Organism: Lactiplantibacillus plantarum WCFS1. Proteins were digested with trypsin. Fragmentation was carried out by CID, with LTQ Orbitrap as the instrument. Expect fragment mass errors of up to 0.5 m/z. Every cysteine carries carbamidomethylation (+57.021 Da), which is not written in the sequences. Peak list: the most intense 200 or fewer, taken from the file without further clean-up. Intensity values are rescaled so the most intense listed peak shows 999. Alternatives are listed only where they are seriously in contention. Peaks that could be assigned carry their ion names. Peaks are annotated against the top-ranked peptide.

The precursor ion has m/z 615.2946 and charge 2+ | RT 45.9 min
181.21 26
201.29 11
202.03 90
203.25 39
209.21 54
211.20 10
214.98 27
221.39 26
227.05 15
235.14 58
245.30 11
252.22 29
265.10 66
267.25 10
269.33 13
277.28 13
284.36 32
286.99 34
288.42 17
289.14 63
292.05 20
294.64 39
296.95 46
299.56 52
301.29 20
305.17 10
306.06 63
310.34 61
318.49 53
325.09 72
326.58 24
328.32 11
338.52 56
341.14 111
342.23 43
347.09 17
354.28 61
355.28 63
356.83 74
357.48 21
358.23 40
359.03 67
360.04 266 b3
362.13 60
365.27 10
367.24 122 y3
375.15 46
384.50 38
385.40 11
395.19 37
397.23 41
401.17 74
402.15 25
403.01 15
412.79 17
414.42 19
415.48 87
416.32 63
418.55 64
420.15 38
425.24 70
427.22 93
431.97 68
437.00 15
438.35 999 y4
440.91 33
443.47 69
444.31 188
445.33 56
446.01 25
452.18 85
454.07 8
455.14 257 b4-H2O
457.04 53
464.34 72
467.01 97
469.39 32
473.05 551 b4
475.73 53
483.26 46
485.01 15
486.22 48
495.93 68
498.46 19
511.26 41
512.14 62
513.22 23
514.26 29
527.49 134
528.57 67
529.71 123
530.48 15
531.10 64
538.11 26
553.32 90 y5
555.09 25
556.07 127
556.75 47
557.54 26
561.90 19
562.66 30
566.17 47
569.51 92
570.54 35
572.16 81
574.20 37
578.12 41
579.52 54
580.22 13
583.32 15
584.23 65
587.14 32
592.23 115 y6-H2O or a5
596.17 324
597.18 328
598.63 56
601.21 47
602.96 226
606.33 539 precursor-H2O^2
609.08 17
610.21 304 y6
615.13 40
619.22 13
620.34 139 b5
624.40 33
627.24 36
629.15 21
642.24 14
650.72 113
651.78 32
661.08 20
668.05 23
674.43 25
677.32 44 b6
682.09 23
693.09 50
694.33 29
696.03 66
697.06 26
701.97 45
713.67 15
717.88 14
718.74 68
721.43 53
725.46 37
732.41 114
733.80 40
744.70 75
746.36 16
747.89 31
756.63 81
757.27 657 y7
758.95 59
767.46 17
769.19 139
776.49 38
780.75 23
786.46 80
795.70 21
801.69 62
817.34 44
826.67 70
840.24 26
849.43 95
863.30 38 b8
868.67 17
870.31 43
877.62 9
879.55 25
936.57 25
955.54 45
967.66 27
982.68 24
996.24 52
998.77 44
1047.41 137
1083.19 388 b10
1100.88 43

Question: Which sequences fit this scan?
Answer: (pyro)-QFTLFGDAGYK
Confidence in the match: almost certain

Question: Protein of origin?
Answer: FAD:protein FMN transferase (apbE1, F9UMN9), residues 379 to 389.

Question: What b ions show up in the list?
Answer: b3, b4, b5, b6, b8 and b10.

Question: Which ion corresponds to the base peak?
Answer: At m/z 438.35: y4, corresponding to the last 4 residues (AGYK), charge 1+.

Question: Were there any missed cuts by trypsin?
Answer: It has none.